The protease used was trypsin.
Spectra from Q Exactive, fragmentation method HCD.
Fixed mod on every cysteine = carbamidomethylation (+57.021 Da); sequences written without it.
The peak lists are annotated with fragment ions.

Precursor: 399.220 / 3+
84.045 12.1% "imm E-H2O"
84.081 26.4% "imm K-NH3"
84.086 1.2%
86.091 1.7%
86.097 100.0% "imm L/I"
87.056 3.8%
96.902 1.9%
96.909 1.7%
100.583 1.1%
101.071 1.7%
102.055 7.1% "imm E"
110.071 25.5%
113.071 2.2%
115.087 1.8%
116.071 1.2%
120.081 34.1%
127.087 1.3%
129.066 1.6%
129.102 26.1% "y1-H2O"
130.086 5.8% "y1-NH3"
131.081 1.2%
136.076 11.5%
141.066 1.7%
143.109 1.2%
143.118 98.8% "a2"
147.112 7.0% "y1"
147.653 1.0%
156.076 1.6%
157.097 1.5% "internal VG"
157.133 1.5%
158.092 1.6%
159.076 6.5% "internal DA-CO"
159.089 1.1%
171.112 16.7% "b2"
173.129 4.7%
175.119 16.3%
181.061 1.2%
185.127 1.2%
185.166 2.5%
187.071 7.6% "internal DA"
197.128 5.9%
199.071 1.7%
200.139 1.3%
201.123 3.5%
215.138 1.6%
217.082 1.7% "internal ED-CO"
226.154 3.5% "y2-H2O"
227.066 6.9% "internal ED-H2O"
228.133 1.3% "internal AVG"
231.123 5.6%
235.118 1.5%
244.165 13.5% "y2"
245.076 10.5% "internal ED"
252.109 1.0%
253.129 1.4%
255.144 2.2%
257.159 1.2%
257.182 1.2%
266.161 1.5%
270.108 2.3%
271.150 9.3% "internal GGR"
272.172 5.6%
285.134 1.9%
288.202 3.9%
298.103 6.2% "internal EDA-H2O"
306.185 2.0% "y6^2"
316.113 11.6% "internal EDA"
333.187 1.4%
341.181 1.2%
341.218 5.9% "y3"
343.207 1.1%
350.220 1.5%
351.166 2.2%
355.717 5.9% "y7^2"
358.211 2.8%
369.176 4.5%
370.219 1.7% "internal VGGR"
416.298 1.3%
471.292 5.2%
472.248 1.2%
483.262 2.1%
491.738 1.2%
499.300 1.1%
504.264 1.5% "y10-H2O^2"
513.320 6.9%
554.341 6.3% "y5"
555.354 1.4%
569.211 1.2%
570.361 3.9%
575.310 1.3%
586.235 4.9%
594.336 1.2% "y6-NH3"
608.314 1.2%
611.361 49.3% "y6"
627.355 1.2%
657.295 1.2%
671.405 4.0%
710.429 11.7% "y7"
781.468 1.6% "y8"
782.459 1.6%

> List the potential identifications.
GLEDAVGGRPPK
Certainty: confident, 99%
Looks chimeric with: LKHFTVINPK [z=3] - 358.211 = y3 | 471.292 = y4 | 570.361 = y5 | 671.405 = y6